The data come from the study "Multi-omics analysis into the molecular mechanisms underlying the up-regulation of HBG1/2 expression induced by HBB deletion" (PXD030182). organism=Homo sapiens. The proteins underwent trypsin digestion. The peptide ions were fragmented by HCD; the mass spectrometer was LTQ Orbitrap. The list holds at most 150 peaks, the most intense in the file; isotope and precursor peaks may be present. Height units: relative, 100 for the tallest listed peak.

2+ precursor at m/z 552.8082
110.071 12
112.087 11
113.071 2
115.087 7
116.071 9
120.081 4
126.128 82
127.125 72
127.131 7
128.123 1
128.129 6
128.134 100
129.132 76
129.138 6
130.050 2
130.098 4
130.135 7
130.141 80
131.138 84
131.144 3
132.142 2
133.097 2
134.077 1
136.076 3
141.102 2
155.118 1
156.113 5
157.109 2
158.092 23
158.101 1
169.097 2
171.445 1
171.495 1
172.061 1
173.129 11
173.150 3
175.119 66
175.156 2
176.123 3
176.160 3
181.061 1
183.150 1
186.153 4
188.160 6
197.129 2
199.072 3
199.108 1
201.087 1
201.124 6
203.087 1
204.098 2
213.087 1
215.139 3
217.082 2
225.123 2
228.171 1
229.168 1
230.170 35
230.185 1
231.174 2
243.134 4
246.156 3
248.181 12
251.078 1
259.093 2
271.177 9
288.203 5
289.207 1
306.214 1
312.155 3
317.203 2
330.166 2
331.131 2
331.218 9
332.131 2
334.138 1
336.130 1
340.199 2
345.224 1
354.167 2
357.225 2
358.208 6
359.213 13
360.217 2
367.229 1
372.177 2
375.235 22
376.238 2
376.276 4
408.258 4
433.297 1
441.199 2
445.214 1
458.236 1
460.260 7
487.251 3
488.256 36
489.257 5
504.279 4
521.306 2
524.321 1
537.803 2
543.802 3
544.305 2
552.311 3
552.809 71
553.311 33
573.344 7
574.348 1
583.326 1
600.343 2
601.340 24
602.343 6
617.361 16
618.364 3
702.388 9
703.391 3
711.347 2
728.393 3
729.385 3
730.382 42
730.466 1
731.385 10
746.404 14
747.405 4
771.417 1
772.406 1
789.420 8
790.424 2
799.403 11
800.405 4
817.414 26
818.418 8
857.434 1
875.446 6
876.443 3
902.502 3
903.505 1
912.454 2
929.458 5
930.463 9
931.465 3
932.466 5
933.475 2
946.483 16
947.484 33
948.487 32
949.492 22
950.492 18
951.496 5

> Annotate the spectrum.
- y1 +R, 175.119
- y2 +L, 288.203
- y3 +S, 375.235
- y4 +E, 504.279
- y5 +L, 617.361
- y6 +E, 746.404
- b1 +(+229.16)-E, 359.213
- b2 +E, 488.256
- b3 +L, 601.340
- b4 +E, 730.382
- b5 +S, 817.414
- y1-H2O, 157.109
- y1-NH3, 158.092
- y2-NH3, 271.177
- y3-H2O, 357.225
- y3-NH3, 358.208
- y4-NH3, 487.251
- y6-H2O, 728.393
- y6-NH3, 729.385
- b3-H2O, 583.326
- b5-H2O, 799.403
- a1, 331.218
- a2, 460.260
- a3, 573.344
- a4, 702.388
- a5, 789.420
- precursor-H2O 2+, 543.802
- precursor 2+, 552.809
- int. SL-CO, 173.129
- int. ES-H2O, 199.072
- int. SL, 201.124
- int. EL-CO, 215.139
- int. ES, 217.082
- int. EL-H2O, 225.123
- int. EL, 243.134
- int. LES-H2O, 312.155
- int. LES, 330.166
- int. ELE-H2O, 354.167
- int. ELE, 372.177
- imm(R-NH3), 112.087
- whole tag, 230.170
- reporter ion, 126.128
- reporter ion, 127.125
- reporter ion, 127.131
- reporter ion, 128.123
- reporter ion, 128.129
- reporter ion, 128.134
- reporter ion, 129.132
- reporter ion, 129.138
- reporter ion, 130.135
- reporter ion, 130.141
- reporter ion, 131.138
- reporter ion, 131.144
- reporter ion 13C, 132.142
- y1 13C, 176.123
- whole tag 13C, 231.174
- y2 13C, 289.207
- b1 13C, 360.217
- y3 13C, 376.238
- b2 13C, 489.257
- precursor-H2O 2+ 13C, 544.305
- precursor 2+ 13C, 553.311
- a3 13C, 574.348
- b3 13C, 602.343
- y5 13C, 618.364
- a4 13C, 703.391
- b4 13C, 731.385
- y6 13C, 747.405
- a5 13C, 790.424
- b5-H2O 13C, 800.405
- b5 13C, 818.418

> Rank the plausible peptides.
(+229.16)-EELESLR (99%)

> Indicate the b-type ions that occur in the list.
b1, b2, b3, b4 and b5.

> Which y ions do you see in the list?
y1, y2, y3, y4, y5 and y6.